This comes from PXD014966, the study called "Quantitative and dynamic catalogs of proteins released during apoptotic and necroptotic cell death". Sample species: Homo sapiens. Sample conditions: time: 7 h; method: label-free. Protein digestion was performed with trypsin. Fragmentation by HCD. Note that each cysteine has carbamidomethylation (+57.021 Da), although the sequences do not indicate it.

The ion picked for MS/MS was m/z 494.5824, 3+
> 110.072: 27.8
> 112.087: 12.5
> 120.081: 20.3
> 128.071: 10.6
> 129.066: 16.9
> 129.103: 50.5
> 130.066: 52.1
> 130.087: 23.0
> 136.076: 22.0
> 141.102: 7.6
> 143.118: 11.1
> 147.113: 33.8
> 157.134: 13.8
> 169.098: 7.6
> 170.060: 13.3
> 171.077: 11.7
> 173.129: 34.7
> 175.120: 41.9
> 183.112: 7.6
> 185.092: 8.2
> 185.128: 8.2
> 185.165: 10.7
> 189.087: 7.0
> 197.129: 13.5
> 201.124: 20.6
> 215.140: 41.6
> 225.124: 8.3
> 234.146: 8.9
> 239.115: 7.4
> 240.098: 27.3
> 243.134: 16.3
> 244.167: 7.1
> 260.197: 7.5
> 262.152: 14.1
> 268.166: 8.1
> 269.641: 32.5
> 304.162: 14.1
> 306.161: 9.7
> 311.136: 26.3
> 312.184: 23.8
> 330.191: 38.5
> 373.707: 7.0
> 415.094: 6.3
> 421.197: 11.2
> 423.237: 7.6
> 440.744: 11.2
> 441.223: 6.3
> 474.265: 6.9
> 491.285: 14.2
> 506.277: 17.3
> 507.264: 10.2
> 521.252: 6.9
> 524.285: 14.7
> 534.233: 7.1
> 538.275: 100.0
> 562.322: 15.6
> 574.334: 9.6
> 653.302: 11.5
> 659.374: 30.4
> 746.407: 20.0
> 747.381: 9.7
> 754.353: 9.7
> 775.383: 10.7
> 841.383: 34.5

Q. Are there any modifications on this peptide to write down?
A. No.

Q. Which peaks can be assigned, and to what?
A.
y1: 175.120
y2: 312.184
y3: 441.223
y4: 538.275
y4 2+: 269.641
y5: 653.302
y6: 754.353
y7: 841.383
y7 2+: 421.197
y9 2+: 521.252
b2-H2O: 239.115
b2-NH3: 240.098
b3-NH3: 311.136
b4-H2O: 423.237
b5-H2O: 524.285
imm(H): 110.072
imm(R-NH3): 112.087

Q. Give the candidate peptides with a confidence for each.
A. QQALTVSTDPEHR
Posterior probability: 99%

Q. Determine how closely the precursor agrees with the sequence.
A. By calculation the m/z is 494.5829, which means an error of -1.1 ppm.